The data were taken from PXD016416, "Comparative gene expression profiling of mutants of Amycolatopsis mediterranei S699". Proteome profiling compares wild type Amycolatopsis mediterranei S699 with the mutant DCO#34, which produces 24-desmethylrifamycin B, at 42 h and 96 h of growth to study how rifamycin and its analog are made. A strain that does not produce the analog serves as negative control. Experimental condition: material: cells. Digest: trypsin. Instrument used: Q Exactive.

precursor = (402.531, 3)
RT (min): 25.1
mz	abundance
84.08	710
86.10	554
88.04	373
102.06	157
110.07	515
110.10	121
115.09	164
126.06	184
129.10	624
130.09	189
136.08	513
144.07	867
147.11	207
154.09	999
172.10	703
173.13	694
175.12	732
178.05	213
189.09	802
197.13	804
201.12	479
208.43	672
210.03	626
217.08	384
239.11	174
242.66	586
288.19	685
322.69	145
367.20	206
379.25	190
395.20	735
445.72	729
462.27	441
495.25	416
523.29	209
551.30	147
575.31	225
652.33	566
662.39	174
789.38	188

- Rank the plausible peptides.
  * DTVTHEGVGYK - 99%

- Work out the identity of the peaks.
  147.11 y1; 367.20 y3; 523.29 y5; 652.33 y6; 789.38 y7; 395.20 y7²⁺; 445.72 y8²⁺; 495.25 y9²⁺; 217.08 b2; 129.10 y1-H2O; 130.09 y1-NH3; 88.04 a1; 189.09 a2; 84.08 immonium K-NH3; 102.06 immonium E; 110.07 immonium H; 136.08 immonium Y